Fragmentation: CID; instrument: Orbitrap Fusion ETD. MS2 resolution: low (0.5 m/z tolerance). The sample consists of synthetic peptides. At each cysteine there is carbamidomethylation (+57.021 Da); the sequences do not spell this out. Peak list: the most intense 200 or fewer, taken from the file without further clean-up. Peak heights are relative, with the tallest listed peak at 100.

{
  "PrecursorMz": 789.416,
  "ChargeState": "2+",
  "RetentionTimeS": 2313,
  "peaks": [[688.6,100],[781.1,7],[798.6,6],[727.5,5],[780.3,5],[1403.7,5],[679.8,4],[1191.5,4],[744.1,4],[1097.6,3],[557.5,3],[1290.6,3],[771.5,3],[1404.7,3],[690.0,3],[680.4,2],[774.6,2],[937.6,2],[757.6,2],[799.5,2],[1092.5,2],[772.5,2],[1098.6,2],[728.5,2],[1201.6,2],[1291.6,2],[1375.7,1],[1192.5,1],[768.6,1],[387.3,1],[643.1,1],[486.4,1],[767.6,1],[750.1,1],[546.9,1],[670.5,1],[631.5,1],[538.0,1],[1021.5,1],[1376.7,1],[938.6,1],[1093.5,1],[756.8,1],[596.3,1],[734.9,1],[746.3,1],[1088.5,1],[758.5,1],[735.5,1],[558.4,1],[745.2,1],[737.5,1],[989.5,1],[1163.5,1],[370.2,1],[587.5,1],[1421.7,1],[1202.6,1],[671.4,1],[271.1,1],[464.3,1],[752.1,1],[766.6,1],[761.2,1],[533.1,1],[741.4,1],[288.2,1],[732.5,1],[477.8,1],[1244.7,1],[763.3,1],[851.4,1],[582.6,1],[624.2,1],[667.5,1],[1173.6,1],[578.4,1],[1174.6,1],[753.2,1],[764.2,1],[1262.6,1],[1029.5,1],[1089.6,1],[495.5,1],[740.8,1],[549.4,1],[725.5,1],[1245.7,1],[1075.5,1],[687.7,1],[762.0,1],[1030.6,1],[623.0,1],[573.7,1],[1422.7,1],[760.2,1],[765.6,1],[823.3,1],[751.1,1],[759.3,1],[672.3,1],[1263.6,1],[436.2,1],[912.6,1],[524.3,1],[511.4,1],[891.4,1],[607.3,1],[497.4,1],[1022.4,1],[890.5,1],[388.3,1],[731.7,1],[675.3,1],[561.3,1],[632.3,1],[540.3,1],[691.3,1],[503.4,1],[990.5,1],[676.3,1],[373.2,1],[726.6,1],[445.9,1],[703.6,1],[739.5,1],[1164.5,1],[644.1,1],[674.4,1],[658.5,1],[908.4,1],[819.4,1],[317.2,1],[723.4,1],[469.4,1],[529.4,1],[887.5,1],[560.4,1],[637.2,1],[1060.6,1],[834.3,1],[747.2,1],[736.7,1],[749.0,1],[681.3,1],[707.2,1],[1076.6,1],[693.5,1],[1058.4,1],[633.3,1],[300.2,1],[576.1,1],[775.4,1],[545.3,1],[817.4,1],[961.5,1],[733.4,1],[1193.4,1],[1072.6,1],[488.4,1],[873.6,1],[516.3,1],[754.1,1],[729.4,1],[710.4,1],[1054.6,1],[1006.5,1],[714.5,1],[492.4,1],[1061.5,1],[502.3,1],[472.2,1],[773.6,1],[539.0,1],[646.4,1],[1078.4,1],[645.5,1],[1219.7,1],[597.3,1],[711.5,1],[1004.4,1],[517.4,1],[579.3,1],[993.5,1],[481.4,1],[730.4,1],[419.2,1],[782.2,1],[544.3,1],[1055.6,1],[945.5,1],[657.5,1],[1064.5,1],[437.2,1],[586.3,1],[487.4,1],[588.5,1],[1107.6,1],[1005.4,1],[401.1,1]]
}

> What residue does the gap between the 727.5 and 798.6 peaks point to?
Subtraction gives 71.1, which matches the residue mass of alanine (A) (71.0).

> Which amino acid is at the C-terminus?
Arginine, symbol R.

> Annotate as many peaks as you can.
y5+ (557.5), y7+ (727.5), y8+ (798.6), y12++ (688.6), b6+ (780.3), b11+ (1191.5), b12+ (1290.6), b13+ (1403.7), y9-NH3+ (937.6), y10-NH3+ (1097.6), y5+ isotope (558.4), y7+ isotope (728.5), y8+ isotope (799.5), y9-NH3+ isotope (938.6), y10-NH3+ isotope (1098.6), b11+ isotope (1192.5), b12+ isotope (1291.6), b13+ isotope (1404.7)

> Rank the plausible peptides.
SDNFCRAGLAVVLR
Probability correct: 99%

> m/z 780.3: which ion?
Peak m/z 780.3 -> b6+: the first 6 residues (SDNFCR), charge 1+.